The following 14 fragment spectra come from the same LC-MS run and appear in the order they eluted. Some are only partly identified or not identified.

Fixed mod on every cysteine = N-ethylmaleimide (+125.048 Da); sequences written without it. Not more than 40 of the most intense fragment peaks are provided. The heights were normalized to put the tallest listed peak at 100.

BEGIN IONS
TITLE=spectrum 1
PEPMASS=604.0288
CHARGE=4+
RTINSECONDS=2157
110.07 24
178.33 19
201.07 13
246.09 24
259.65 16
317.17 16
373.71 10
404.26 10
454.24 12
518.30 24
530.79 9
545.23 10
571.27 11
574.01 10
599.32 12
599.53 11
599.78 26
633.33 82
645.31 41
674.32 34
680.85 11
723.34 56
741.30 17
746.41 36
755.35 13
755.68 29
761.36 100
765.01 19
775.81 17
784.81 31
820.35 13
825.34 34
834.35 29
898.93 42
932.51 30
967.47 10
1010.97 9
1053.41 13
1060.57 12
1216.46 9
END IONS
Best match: MNFSHGSYEYHQSVIDNTRK
Confidence: 0.99
Explained peaks:
110.07  imm. H
246.09  b2
259.65  y4 2+
317.17  y5 2+
373.71  y6 2+
404.26  y3
454.24  y11 3+
518.30  y4
530.79  y9 2+
571.27  y19 4+
599.32  y10 2+
599.53  precursor-H2O 4+
599.78  precursor-NH3 4+
633.33  y5
645.31  y16 3+
674.32  y17 3+
680.85  y11 2+
723.34  y18 3+
741.30  b12 2+
746.41  y6
761.36  y19 3+
775.81  b13-H2O 2+
784.81  b13 2+
825.34  b14-H2O 2+
834.35  b14 2+
898.93  y15 2+
932.51  y8
967.47  y16 2+
1010.97  y17 2+
1053.41  b9
1060.57  y9
1216.46  b10

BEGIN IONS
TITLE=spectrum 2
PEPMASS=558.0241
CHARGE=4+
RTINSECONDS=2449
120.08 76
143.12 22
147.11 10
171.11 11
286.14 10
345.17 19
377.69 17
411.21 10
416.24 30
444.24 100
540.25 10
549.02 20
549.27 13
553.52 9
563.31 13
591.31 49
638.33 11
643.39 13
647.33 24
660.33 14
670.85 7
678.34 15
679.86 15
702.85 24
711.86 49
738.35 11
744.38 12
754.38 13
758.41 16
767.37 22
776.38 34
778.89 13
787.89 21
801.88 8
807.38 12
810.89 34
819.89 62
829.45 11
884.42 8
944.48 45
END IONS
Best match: RGMVFSEEQRPGTPM[Oxidation]YTVK
Confidence: 0.90
Explained peaks:
120.08  imm. F
147.11  y1
345.17  b3
377.69  y6 2+
416.24  a4
444.24  b4
553.52  precursor-H2O 4+
563.31  a5
591.31  b5
638.33  y11-H2O 2+
647.33  y11 2+
660.33  b6-H2O
678.34  b6
679.86  y12-CH4SO 2+
702.85  y12-H2O 2+
711.86  y12 2+
738.35  b13 2+
744.38  y13-CH4SO 2+
754.38  y6
767.37  y13-H2O 2+
776.38  y13 2+
787.89  y14-CH4SO 2+
807.38  b7
810.89  y14-H2O 2+
819.89  y14 2+
884.42  y15-H2O 2+

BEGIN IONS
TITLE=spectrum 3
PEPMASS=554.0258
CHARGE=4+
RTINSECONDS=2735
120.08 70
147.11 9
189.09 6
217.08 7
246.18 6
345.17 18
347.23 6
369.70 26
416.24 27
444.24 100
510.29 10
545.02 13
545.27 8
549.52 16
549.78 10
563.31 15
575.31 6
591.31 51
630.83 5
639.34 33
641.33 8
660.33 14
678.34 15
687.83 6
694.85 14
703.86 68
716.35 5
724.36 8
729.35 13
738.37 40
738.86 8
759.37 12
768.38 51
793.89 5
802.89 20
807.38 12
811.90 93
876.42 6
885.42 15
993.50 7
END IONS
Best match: RGMVFSEEQRPGTPMYTVK
Confidence: 0.99
Explained peaks:
120.08  imm. F
147.11  y1
189.09  SE-CO internal
217.08  SE internal
246.18  y2
345.17  b3
347.23  y3
369.70  y6 2+
416.24  a4
444.24  b4
510.29  y4
549.52  precursor-H2O 4+
549.78  precursor-NH3 4+
563.31  a5
575.31  y10 2+
591.31  b5
630.83  y11-NH3 2+
639.34  y11 2+
641.33  y5
660.33  b6-H2O
678.34  b6
687.83  b12 2+
694.85  y12-H2O 2+
703.86  y12 2+
729.35  b13-H2O 2+
759.37  y13-H2O 2+
768.38  y13 2+
802.89  y14-H2O 2+
807.38  b7
811.90  y14 2+
876.42  y15-H2O 2+
885.42  y15 2+
993.50  y9

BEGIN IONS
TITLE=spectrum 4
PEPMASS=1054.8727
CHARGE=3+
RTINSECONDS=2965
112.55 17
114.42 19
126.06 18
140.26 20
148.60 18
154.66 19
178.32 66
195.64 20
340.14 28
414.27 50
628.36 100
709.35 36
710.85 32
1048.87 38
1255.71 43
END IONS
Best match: MAHLQQQQQQQAASIESPPLGHGPSVPVAK
Confidence: 0.60
Explained peaks:
340.14  b3
414.27  y4
628.36  y13 2+
709.35  b6
710.85  b12 2+
1048.87  precursor-H2O 3+
1255.71  y13

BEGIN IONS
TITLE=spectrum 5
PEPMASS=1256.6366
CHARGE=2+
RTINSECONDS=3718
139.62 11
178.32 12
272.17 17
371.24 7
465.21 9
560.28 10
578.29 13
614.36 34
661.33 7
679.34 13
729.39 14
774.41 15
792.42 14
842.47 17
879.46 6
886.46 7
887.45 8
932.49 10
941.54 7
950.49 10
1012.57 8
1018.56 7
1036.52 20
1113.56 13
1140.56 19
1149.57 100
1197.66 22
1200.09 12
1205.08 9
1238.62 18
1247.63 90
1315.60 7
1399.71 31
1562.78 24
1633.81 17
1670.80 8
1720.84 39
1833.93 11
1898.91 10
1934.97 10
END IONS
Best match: LTPEHTISAYSDNAAVIDGSVVPR
Confidence: 0.99
Explained peaks:
272.17  y2
371.24  y3
465.21  TPEH internal
560.28  b5-H2O
578.29  b5
614.36  y6
661.33  b6-H2O
679.34  b6
729.39  y7
774.41  b7-H2O
792.42  b7
842.47  y8
879.46  b8
932.49  b9-H2O
941.54  y9
950.49  b9
1012.57  y10
1036.52  y20 2+
1113.56  b10
1140.56  y22-H2O 2+
1149.57  y22 2+
1197.66  y12
1200.09  y23 2+
1247.63  precursor-H2O 2+
1315.60  b12
1399.71  y14
1562.78  y15
1633.81  y16
1670.80  b16
1720.84  y17
1833.93  y18
1898.91  b18
1934.97  y19

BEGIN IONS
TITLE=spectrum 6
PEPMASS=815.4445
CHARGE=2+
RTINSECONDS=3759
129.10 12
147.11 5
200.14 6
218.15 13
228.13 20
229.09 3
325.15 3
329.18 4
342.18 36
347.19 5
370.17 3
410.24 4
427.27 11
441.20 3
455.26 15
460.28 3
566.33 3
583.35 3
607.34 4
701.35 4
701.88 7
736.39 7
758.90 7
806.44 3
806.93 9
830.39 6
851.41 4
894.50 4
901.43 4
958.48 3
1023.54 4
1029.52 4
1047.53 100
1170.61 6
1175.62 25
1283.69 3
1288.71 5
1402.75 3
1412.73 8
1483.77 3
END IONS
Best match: LNNLKPVDEFLEAK
Confidence: 0.99
Explained peaks:
129.10  y1-H2O
147.11  y1
200.14  a2
218.15  y2
228.13  b2
229.09  NN internal
325.15  b3-NH3
329.18  y3-H2O
342.18  b3
347.19  y3
427.27  a4
441.20  PVDE internal
455.26  b4
460.28  y4
566.33  b5-NH3
583.35  b5
607.34  y5
701.35  PVDEFL internal
701.88  y12 2+
736.39  y6
758.90  y13 2+
806.44  precursor-H2O 2+
806.93  precursor-NH3 2+
851.41  y7
894.50  b8
1023.54  b9
1029.52  y9-H2O
1047.53  y9
1170.61  b10
1175.62  y10
1283.69  b11
1288.71  y11
1402.75  y12
1412.73  b12
1483.77  b13

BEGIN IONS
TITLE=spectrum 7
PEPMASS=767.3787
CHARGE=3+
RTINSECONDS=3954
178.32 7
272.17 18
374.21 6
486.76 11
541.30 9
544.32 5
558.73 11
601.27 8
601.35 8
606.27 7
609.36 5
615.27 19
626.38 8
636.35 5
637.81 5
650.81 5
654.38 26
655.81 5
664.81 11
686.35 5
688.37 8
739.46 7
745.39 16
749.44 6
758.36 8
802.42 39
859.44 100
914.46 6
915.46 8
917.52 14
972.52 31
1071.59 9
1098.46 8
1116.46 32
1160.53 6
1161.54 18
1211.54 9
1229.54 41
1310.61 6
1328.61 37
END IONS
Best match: ETGGENHYDLIVIGGGSGGLGAAR
Confidence: 0.90
Explained peaks:
374.21  y4
486.76  y12 2+
544.32  y6
558.73  b10 2+
601.35  y7
606.27  b11-H2O 2+
615.27  b11 2+
655.81  b12-H2O 2+
664.81  b12 2+
745.39  y9
802.42  y10
859.44  y11
972.52  y12
1071.59  y13
1116.46  b10
1211.54  b11-H2O
1229.54  b11
1310.61  b12-H2O
1328.61  b12

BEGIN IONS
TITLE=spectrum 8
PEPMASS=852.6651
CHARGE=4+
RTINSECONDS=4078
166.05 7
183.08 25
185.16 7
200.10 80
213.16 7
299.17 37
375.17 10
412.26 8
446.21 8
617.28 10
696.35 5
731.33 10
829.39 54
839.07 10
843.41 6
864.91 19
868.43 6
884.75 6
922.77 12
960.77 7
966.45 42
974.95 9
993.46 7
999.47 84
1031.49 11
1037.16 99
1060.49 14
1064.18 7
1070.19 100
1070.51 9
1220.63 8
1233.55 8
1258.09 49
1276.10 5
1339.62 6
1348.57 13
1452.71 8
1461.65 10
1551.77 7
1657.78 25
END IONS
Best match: AQVIVMNHPGQIGNGYAPVLDCHTAHIACK
Confidence: 0.99
Explained peaks:
183.08  b2-NH3
185.16  VI-CO internal
200.10  b2
213.16  VI internal
299.17  b3
375.17  y2
412.26  b4
446.21  y3
617.28  y9 2+
696.35  y5
731.33  y11 2+
829.39  y13 2+
839.07  y22 3+
864.91  y14 2+
868.43  y7
884.75  y23 3+
922.77  y24 3+
966.45  y25 3+
974.95  y16 2+
999.47  y26 3+
1037.16  y27 3+
1060.49  y18 2+
1070.19  y28 3+
1233.55  y9
1258.09  y22 2+
1348.57  y10
1461.65  y11
1657.78  y13

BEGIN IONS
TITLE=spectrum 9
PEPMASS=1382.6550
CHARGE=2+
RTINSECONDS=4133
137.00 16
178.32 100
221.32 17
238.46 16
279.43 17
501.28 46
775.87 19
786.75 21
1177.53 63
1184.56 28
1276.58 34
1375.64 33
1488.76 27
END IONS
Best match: NMITGAAQM[Oxidation]DGGIIVVSASDGQMPQTR
Confidence: 0.30
Next best: NM[Oxidation]ITGAAQMDGGIIVVSASDGQMPQTR (confidence 0.25)
Explained peaks, assuming the first:
501.28  y4
1177.53  y11
1276.58  b13
1375.64  y13
1488.76  y14

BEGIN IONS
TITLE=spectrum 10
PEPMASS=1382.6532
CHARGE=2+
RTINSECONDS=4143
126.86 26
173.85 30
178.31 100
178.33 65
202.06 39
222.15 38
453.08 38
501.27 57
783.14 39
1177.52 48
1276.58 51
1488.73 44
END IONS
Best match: NMITGAAQM[Oxidation]DGGIIVVSASDGQMPQTR
Confidence: 0.35
Next best: NM[Oxidation]ITGAAQMDGGIIVVSASDGQMPQTR (confidence 0.25)
Explained peaks, assuming the first:
501.27  y4
1177.52  y11
1276.58  b13
1488.73  b15

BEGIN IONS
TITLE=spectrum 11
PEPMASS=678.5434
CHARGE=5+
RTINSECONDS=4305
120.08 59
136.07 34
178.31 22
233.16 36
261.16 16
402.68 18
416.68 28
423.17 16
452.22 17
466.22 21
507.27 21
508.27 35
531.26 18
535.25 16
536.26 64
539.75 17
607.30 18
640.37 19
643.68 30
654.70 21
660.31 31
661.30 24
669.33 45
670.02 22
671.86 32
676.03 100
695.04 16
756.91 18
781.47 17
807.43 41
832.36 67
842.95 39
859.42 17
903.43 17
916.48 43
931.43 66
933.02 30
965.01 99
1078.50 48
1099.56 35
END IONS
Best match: DEGRPNYVFLDGPPFATGLPHHGHLLM[Oxidation]GTVK
Confidence: 0.90
Explained peaks:
120.08  imm. F
136.07  imm. Y
233.16  FL-CO internal
261.16  FL internal
416.68  b7 2+
466.22  b8 2+
539.75  b9 2+
643.68  y18 3+
671.86  y12 2+
676.03  y19 3+
695.04  y20 3+
756.91  y14 2+
807.43  y15 2+
832.36  b7
842.95  y16 2+
903.43  a8
916.48  y17 2+
931.43  b8
933.02  y18-CH4SO 2+
965.01  y18 2+
1078.50  b9
1099.56  y21 2+

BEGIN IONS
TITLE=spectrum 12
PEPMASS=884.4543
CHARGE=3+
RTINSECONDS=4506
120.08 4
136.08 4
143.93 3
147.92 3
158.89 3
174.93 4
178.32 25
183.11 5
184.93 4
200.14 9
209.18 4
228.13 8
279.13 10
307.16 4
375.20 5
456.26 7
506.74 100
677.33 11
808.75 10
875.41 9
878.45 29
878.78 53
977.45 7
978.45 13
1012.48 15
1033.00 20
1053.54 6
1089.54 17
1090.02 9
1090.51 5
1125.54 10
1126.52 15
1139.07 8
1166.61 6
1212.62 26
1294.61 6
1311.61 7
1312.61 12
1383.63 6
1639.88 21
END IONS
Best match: QVFVIGATNRPDILDPAMCRPGR
Confidence: 0.90
Explained peaks:
120.08  imm. F
200.14  a2
228.13  b2
375.20  b3
456.26  b4-H2O
506.74  y8 2+
677.33  y11 2+
808.75  y21 3+
878.45  precursor-H2O 3+
878.78  precursor-NH3 3+
1012.48  y8
1033.00  y18 2+
1089.54  y19 2+
1139.07  y20 2+
1212.62  y21 2+
1639.88  b15

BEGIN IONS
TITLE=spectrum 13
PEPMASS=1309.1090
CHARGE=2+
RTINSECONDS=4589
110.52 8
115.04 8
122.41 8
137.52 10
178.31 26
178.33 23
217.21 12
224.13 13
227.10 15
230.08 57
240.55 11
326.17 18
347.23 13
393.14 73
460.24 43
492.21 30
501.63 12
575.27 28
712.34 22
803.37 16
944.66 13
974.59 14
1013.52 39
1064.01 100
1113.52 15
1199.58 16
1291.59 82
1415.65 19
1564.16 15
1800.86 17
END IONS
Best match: DNYVPEVSALDSQGEPLEVDPDTK
Confidence: 0.90
Explained peaks:
227.10  PE internal
230.08  b2
326.17  VPE internal
393.14  b3
460.24  y4
492.21  b4
575.27  y5
803.37  y7
1013.52  y9
1199.58  y11
1800.86  y17

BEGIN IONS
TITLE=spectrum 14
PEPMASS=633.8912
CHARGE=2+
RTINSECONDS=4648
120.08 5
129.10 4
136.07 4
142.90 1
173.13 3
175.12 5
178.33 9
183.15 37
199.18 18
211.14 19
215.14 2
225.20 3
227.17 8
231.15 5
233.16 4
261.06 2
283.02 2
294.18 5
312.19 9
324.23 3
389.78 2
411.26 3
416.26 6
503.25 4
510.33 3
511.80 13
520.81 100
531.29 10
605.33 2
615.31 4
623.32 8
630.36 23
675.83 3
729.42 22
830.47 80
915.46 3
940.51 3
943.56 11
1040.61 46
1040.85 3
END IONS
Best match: LLPITVVDQIR
Confidence: 0.99
Explained peaks:
175.12  y1
183.15  LP-CO internal
199.18  a2
211.14  LP internal
215.14  IT internal
227.17  b2
294.18  PIT-H2O internal
312.19  PIT internal
324.23  b3
411.26  PITV internal
416.26  y3
510.33  PITVV internal
511.80  y9-H2O 2+
520.81  y9 2+
531.29  y4
630.36  y5
729.42  y6
830.47  y7
943.56  y8
1040.61  y9

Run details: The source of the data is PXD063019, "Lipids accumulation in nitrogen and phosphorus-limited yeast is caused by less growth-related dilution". The study covers Yarrowia lipolytica and Rhodotorula toruloides. Sample conditions: strain: IFO0880; material: cells; method: label-free data-dependent acquisition, Orbitrap Fusion Lumos. Peptides were generated by digestion with trypsin. Fragmentation by HCD.